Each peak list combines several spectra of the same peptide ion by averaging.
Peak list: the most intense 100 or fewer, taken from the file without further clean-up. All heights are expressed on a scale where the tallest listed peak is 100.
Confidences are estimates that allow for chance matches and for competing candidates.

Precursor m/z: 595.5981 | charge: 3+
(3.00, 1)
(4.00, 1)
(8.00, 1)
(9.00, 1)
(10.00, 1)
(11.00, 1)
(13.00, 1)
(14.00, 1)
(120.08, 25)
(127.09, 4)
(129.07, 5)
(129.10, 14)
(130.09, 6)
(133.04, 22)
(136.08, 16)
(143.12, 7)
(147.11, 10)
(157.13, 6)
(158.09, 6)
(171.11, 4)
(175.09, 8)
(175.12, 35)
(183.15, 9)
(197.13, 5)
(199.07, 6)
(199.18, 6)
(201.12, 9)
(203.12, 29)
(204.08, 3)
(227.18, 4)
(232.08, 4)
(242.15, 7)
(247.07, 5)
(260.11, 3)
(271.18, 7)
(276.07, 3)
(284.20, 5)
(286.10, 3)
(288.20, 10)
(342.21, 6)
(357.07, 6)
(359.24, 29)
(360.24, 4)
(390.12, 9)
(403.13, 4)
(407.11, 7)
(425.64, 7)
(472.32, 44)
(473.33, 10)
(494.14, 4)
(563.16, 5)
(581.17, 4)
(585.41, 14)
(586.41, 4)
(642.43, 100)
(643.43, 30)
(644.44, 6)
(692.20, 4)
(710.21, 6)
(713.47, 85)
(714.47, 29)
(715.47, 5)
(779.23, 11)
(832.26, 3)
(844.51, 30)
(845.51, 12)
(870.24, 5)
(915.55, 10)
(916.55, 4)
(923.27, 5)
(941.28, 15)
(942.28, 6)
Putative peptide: MDC[+57.0215]SSEC[+57.0215]AMAGLLALR 0.99
PTMs: carbamidomethylation on C3 and carbamidomethylation on C7; Monoisotopic mass: 1783.7725 Da; Intensity explained: 76%; Bond coverage: 14 of 15; Order not fixed by the main ion series: M1-D2
Matched peaks:
129.07,int(AG)
133.04,C(cam) immonium
143.12,int(GL-CO)
158.09,y1-NH3+
171.11,int(GL)
175.12,y1+
199.18,int(LL-CO)
204.08,int(C[+57.0215]A-CO)
227.18,int(LL)
232.08,int(C[+57.0215]A)
242.15,int(AGL)
247.07,b2+
260.11,int(MAG)
271.18,y2-NH3+
276.07,int(DC[+57.0215])
284.20,int(GLL)
288.20,y2+
342.21,y3-NH3+
359.24,y3+
360.24,y3+ isotope
407.11,b3+
472.32,y4+
473.33,y4+ isotope
494.14,b4+
563.16,b5-H2O+
581.17,b5+
585.41,y5+
586.41,y5+ isotope
642.43,y6+
643.43,y6+ isotope
644.44,y6+ 2nd isotope
692.20,b6-H2O+
710.21,b6+
713.47,y7+
714.47,y7+ isotope
715.47,y7+ 2nd isotope
844.51,y8+
845.51,y8+ isotope
870.24,b7+
915.55,y9+
916.55,y9+ isotope
923.27,b8-H2O+
941.28,b8+
942.28,b8+ isotope

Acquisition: Taxon: Escherichia coli. Acquired with HCD fragmentation.